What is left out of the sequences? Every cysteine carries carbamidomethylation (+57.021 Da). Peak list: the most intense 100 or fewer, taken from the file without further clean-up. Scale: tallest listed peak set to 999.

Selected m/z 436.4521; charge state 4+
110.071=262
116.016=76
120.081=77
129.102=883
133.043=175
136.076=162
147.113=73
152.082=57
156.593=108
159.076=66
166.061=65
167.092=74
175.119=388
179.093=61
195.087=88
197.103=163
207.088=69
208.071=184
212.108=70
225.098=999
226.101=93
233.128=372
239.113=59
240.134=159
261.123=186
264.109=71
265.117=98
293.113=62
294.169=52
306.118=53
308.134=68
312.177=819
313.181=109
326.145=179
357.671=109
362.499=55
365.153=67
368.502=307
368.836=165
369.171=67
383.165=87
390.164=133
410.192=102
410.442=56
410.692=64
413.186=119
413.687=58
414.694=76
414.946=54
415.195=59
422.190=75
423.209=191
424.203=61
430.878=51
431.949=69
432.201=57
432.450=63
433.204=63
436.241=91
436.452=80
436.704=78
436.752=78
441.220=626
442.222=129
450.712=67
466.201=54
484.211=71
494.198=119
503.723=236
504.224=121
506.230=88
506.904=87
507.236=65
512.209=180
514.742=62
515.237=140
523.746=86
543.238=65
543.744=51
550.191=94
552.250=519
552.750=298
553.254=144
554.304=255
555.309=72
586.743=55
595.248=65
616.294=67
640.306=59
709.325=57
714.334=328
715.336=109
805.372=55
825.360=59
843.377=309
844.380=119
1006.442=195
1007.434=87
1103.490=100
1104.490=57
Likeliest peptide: SHTGEKPYECLEHR (0.99)
Intensity explained: 79%
Bonds covered: 13 of 13
Order taken from the database: none
Fragment assignments:
b2	225.10
y2	312.18
y3	441.22
y8(2+)	552.25
y1	175.12
internal-PY-CO	233.13
y5	714.33
y6	843.38
y8(3+)	368.50
y8(2+) M+1	552.75
Imm-H	110.07
y4	554.30
y7(2+)	503.72
y7	1006.44
y3-H2O	423.21
internal-PY	261.12
b5	512.21
b3	326.15
Imm-C(cam)	133.04
y8(3+) M+1	368.84
a2	197.10
Imm-Y	136.08
y8(2+) M+2	553.25
b9(2+)	515.24
internal-PYE	390.16
y3 M+1	442.22
y7(2+) M+1	504.22
y6 M+1	844.38
y6-H2O(2+)	413.19
b5-H2O	494.20
y5 M+1	715.34
y2 M+1	313.18
y5(2+)	357.67
y2(2+)	156.59
y8	1103.49
internal-YE-CO	265.12
b2 M+1	226.10
b9-H2O(2+)	506.23
b4	383.17
y12(3+)	506.90
precursor(4+)	436.45
precursor(4+) M+1	436.70
y13(4+)	414.69
y6(2+)	422.19
y4 M+1	555.31
a5	484.21
y3-H2O(2+)	212.11
b2-H2O	207.09
precursor-H2O(4+)	431.95
b3-H2O	308.13
b4-H2O	365.15
y9(2+)	616.29
b8(2+)	450.71
y8(3+) M+2	369.17
internal-TG	159.08
y8-H2O(2+)	543.24
y12(3+) M+1	507.24
b10(2+)	595.25
precursor-NH3(4+) M+1	432.45
internal-YE	293.11
b6	640.31
internal-HT	239.11
y13(4+) M+2	415.20
y6-H2O	825.36
y6-H2O(2+) M+1	413.69
y8 M+1	1104.49
precursor-NH3(4+)	432.20
y11(2+)	709.33
y13(4+) M+1	414.95
y2-H2O	294.17
y8-H2O(2+) M+1	543.74

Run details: Conditions of this sample: run type: standard. Dissociation method: HCD. Material: synthetic peptides.